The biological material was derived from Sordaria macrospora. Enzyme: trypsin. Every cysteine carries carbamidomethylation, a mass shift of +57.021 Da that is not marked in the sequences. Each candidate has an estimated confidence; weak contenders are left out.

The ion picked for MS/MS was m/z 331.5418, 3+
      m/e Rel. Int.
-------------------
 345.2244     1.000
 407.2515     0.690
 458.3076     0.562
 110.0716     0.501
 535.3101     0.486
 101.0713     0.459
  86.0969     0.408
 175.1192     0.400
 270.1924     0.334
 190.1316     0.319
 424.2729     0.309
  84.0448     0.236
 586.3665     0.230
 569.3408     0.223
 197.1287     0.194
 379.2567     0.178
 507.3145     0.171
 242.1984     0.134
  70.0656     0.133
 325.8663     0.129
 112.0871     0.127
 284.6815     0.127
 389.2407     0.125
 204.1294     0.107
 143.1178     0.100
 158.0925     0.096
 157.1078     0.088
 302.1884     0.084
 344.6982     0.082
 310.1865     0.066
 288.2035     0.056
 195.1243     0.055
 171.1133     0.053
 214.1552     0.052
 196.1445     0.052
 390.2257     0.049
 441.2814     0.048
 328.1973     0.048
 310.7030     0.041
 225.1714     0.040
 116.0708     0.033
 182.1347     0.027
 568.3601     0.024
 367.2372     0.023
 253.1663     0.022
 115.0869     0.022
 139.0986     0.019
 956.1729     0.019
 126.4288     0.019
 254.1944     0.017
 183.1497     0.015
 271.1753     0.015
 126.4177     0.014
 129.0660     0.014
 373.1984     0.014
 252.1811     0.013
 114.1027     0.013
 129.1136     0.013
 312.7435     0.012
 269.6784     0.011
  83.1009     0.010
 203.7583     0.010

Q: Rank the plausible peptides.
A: RLHQIGIR, 99%

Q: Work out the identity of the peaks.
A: 345.2244 = y3 | 407.2515 = b3 | 458.3076 = y4 | 110.0716 = imm. H | 535.3101 = b4 | 101.0713 = imm. Q | 86.0969 = imm. L/I | 175.1192 = y1 | 270.1924 = b2 | 84.0448 = imm. Q-NH3 | 586.3665 = y5 | 569.3408 = y5-NH3 | 379.2567 = a3 | 507.3145 = a4 | 242.1984 = a2 | 325.8663 = parent-NH3+++ | 112.0871 = imm. R-NH3 | 389.2407 = b3-H2O | 204.1294 = b3++ | 143.1178 = internal-IG-CO | 158.0925 = y1-NH3 | 157.1078 = y1-H2O | 344.6982 = b6-NH3++ | 288.2035 = y2 | 195.1243 = b3-H2O++ | 171.1133 = internal-IG | 390.2257 = b3-NH3 | 441.2814 = y4-NH3 | 328.1973 = y3-NH3 | 253.1663 = b2-NH3 | 271.1753 = y2-NH3 | 252.1811 = b2-H2O | 129.1136 = a1

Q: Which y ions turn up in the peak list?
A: y1, y2, y3, y4 and y5.

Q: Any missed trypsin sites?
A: Cleavage did not occur after R1; the total is 1.